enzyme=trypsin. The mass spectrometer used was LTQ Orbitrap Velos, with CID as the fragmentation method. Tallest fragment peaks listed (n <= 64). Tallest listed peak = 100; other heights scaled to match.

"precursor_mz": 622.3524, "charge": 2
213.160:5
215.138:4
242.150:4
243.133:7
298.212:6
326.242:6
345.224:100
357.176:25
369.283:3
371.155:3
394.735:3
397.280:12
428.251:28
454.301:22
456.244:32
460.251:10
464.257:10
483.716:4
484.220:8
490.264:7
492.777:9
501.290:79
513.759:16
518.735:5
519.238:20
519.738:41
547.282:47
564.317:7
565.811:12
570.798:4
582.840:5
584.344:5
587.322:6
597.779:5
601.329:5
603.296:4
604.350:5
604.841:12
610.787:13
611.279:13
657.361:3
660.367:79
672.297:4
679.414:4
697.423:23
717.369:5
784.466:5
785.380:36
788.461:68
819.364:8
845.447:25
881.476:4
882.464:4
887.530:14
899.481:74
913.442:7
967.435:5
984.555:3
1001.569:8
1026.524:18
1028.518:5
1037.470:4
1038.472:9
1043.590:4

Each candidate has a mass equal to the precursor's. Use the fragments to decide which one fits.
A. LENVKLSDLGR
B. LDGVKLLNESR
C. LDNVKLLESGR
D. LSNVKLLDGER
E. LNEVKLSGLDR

A (LENVKLSDLGR). Match counts for b and y ions: 16 for A, 1 for B, 1 for C, 2 for D and 12 for E.

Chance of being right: 99%
Marked peaks: {"a2": 215.138, "b2": 243.133, "y3": 345.224, "b3": 357.176, "y7++": 394.735, "a4": 428.251, "b4": 456.244, "y4": 460.251, "y9-NH3++": 492.777, "y9++": 501.290, "y5": 547.282, "y10++": 565.811, "b5": 584.344, "y6": 660.367, "b6-H2O": 679.414, "b6": 697.423, "y7": 788.461, "b8-H2O": 881.476, "y8": 887.530, "b8": 899.481, "y9": 1001.569}